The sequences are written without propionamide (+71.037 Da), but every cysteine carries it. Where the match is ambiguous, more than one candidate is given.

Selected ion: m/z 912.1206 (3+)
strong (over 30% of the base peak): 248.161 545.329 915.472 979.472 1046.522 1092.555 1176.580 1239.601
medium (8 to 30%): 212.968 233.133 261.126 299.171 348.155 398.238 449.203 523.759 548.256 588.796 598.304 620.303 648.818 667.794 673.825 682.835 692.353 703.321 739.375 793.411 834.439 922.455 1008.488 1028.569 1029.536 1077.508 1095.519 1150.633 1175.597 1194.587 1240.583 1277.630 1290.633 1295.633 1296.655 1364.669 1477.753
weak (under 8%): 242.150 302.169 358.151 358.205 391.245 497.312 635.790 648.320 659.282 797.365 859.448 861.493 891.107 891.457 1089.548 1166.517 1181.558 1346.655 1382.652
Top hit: GLQVVEHACSVTSLM[+15.9949]LGETM[+15.9949]PSITK
Probability: 99%
Molecular formula: C115H196N30O40S3
Theoretical neutral mass: 2733.3387 Da
Error: +0.5 ppm
Share of listed intensity explained: 70%
Bond coverage: 17 of 24
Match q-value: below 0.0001
Fragment ions: internal LM[+15.9949]-CO = 233.133 | internal LQ = 242.150 | y2 = 248.161 | internal LM[+15.9949] = 261.126 | b3 = 299.171 | internal TSL = 302.169 | internal SLM[+15.9949] = 348.155 | b4 = 398.238 | internal TSLM[+15.9949] = 449.203 | b5 = 497.312 | y5 = 545.329 | b10++ = 548.256 | b11-H2O++ = 588.796 | y11++ = 620.303 | b12++ = 648.320 | b13-H2O++ = 682.835 | y6 = 692.353 | b14-H2O++ = 739.375 | y7 = 793.411 | b8 = 834.439 | y9-CH4SO = 915.472 | y8 = 922.455 | y9 = 979.472 | b9 = 1008.488 | b10-H2O = 1077.508 | y10 = 1092.555 | b10 = 1095.519 | y11-CH4SO = 1175.597 | b11-H2O = 1176.580 | b11 = 1194.587 | y11 = 1239.601 | b12-H2O = 1277.630 | b12 = 1295.633 | b13-H2O = 1364.669 | b13 = 1382.652 | b14-H2O = 1477.753

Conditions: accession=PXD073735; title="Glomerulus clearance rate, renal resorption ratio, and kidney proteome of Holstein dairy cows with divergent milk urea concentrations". The sample originates from Bos taurus. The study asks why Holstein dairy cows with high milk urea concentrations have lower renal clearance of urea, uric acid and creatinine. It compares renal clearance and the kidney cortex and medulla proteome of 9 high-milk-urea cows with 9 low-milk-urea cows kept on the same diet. Sample conditions: strain: German Holstein; material: kidney cortex and medulla; medium: total mixed ration, 15% crude protein. The protein sample was treated with trypsin for digestion. Instrument of acquisition: Q Exactive HF.